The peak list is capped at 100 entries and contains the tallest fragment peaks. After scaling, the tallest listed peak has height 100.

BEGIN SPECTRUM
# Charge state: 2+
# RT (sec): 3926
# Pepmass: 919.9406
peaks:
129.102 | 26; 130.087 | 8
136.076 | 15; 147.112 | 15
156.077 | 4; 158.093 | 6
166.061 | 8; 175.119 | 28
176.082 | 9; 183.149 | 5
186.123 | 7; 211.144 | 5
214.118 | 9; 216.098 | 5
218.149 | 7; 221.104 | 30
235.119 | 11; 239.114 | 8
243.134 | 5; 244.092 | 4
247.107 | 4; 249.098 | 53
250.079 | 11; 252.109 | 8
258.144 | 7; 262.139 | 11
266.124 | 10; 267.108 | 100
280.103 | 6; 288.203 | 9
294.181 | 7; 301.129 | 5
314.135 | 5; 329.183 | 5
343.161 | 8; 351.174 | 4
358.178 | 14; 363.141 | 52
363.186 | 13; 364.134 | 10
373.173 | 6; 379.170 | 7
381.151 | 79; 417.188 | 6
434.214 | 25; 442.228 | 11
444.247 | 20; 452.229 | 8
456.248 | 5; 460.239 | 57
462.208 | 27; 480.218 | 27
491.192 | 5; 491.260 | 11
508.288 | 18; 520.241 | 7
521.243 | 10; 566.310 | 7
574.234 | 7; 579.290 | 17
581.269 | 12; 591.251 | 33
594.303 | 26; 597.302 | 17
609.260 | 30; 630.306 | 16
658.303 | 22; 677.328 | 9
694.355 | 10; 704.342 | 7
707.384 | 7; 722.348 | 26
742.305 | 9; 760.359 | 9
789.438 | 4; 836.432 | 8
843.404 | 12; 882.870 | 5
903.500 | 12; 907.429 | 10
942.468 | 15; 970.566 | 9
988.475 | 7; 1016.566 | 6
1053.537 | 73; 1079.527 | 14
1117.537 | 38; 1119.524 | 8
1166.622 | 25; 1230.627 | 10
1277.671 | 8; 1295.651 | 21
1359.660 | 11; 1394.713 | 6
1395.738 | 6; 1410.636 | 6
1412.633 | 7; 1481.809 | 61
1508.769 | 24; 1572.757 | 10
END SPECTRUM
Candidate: EHNVELPIM(+15.99)YHPTDK (99%)
Formula: C81H123N21O26S
Error: -0.1 ppm
Matched intensity: 64%
Protein match: Glutathione S-transferase 3, mitochondrial (A0A5K4FCX1)
Precursor neutral mass: 1837.867 Da
Peaks accounted for: 267.108: b2, 381.151: b3, 1053.537: y9-CH4SO, 460.239: y4, 249.098: b2-H2O, 363.141: b3-H2O, 1117.537: y9, 591.251: b5-H2O, 609.260: b5, 462.208: b4-H2O, 480.218: b4, 129.102: y1-H2O, 722.348: b6, 1166.622: y10-CH4SO, 1508.769: y13-CH4SO, 658.303: internal PIM(+15.99)YH, 579.290: y5-H2O, 597.302: y5, 136.076: immonium Y, 147.112: y1, 358.178: internal PIM(+15.99), 1079.527: b9, 363.186: y3, 843.404: y7-CH4SO, 581.269: a5, 442.228: y4-H2O, 262.139: y2, 235.119: internal HP, 1359.660: y11, 694.355: a6, 1230.627: y10, 521.243: internal PIM(+15.99)Y, 1572.757: y13, 214.118: internal NV, 760.359: y6, 343.161: internal NVE, 130.087: y1-NH3, 252.109: internal HN, 239.114: a2, 186.123: internal NV-CO, 704.342: b6-H2O, 183.149: internal LP-CO, 456.248: internal NVEL, 314.135: internal PTD, 211.144: internal LP, 301.129: internal YH, 243.134: internal EL, 351.174: internal HNV

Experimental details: Organism of origin: Schistosoma mansoni. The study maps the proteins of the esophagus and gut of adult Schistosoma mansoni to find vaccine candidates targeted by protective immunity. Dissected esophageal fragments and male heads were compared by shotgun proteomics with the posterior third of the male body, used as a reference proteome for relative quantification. Proteolytic enzyme: trypsin.